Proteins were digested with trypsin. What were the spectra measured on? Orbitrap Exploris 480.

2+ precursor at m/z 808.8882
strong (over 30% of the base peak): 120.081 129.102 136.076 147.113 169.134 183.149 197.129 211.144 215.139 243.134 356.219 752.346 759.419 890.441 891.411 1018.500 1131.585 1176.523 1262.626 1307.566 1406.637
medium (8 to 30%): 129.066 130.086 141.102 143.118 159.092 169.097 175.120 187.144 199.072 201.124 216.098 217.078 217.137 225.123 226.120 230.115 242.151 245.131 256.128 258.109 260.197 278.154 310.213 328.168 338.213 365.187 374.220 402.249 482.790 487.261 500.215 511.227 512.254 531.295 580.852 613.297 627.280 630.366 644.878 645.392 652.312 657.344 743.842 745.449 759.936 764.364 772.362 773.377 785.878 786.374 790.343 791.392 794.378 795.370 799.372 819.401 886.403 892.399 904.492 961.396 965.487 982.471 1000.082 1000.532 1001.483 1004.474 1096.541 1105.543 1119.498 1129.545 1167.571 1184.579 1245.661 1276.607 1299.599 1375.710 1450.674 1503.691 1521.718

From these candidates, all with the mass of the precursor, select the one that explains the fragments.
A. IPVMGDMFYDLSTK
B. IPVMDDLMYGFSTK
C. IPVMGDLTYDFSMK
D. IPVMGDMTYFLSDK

C = IPVMGDLTYDFSMK.

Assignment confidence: 0.99
Fragment annotation:
- y11, 1307.57
- y1-H2O, 129.10
- Imm-F, 120.08
- Imm-Y, 136.08
- b2, 211.14
- y10, 1176.52
- a2, 183.15
- y12, 1406.64
- y13++, 752.35
- y1, 147.11
- y4, 512.25
- b3, 310.21
- y1-NH3, 130.09
- y8, 1004.47
- y5, 627.28
- y6, 790.34
- internal-PVM, 328.17
- internal-PVMGD, 500.22
- y9, 1119.50
- y3, 365.19
- y13, 1503.69
- y2, 278.15
- b6, 613.30
- y13-NH3++, 743.84
Apparently also in the isolation window: EILMLQMEVENLR/2 at m/z 809.42, with y1 175.12, b2 243.13, b3 356.22, y3 402.25, b4 487.26, y7 890.44, y8 1018.50, y9 1131.59, y10 1262.63, y11 1375.71